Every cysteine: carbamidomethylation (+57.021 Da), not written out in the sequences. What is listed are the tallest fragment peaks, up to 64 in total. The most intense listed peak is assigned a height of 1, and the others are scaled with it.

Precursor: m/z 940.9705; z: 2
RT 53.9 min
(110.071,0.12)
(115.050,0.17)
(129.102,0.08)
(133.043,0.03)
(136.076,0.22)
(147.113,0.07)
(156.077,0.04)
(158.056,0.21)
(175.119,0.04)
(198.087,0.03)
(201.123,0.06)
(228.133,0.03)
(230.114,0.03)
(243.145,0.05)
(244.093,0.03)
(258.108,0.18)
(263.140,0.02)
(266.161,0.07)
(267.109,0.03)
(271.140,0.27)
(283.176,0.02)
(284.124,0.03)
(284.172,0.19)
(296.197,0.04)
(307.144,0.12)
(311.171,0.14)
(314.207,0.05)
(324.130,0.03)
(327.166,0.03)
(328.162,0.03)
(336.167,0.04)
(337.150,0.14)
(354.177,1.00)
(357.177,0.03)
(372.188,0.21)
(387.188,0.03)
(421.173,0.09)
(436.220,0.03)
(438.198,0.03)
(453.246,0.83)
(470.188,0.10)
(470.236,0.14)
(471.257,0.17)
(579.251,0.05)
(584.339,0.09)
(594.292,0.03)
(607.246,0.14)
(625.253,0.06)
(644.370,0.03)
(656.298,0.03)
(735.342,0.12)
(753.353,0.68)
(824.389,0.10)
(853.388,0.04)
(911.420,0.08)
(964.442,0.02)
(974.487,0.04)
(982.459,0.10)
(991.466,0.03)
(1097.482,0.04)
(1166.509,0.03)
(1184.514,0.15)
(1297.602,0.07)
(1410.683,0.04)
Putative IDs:
1. [+43.0058]-NLTVILSDASAPGEGEHK	high, 99%
Mass error: -0.6 ppm | Matched intensity: 76% | Measured neutral mass: 1879.926 Da
Fragment matches:
(110.071,0.12) "immonium H"
(115.050,0.17) "?"
(129.102,0.08) "y1-H2O"
(133.043,0.03) "?"
(136.076,0.22) "?"
(147.113,0.07) "y1"
(156.077,0.04) "?"
(158.056,0.21) "b1"
(175.119,0.04) "?"
(198.087,0.03) "?"
(201.123,0.06) "int(TV)"
(228.133,0.03) "?"
(230.114,0.03) "int(ASA)"
(243.145,0.05) "a2"
(244.093,0.03) "int(GEG)"
(258.108,0.18) "?"
(263.140,0.02) "?"
(266.161,0.07) "y2-H2O"
(267.109,0.03) "int(EH)"
(271.140,0.27) "b2"
(283.176,0.02) "?"
(284.124,0.03) "int(PGE)"
(284.172,0.19) "y2"
(296.197,0.04) "int(LTV-H2O)"
(307.144,0.12) "?"
(311.171,0.14) "?"
(314.207,0.05) "int(LTV)"
(324.130,0.03) "int(GEH)"
(327.166,0.03) "int(ASAP)"
(328.162,0.03) "?"
(336.167,0.04) "?"
(337.150,0.14) "?"
(354.177,1.00) "b3-H2O"
(357.177,0.03) "?"
(372.188,0.21) "b3"
(387.188,0.03) "int(LSDA)"
(421.173,0.09) "?"
(436.220,0.03) "?"
(438.198,0.03) "?"
(453.246,0.83) "b4-H2O"
(470.188,0.10) "int(PGEGE)"
(470.236,0.14) "y4"
(471.257,0.17) "b4"
(579.251,0.05) "?"
(584.339,0.09) "b5"
(594.292,0.03) "?"
(607.246,0.14) "int(PGEGEH)"
(625.253,0.06) "?"
(644.370,0.03) "?"
(656.298,0.03) "y6"
(735.342,0.12) "y7-H2O"
(753.353,0.68) "y7"
(824.389,0.10) "y8"
(853.388,0.04) "?"
(911.420,0.08) "y9"
(964.442,0.02) "y10-H2O"
(974.487,0.04) "?"
(982.459,0.10) "y10"
(991.466,0.03) "?"
(1097.482,0.04) "y11"
(1166.509,0.03) "y12-H2O"
(1184.514,0.15) "y12"
(1297.602,0.07) "y13"
(1410.683,0.04) "y14"

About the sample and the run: The sample is from Homo sapiens. Sample details: clinical group: histologically normal; time: adult; material: CD4+ T cells; extract: basic reversed-phase peptide fractionation; method: basic reversed-phase fractionation, LTQ Orbitrap Velos; fraction: 07. Enzyme: trypsin. The fragments were produced by HCD.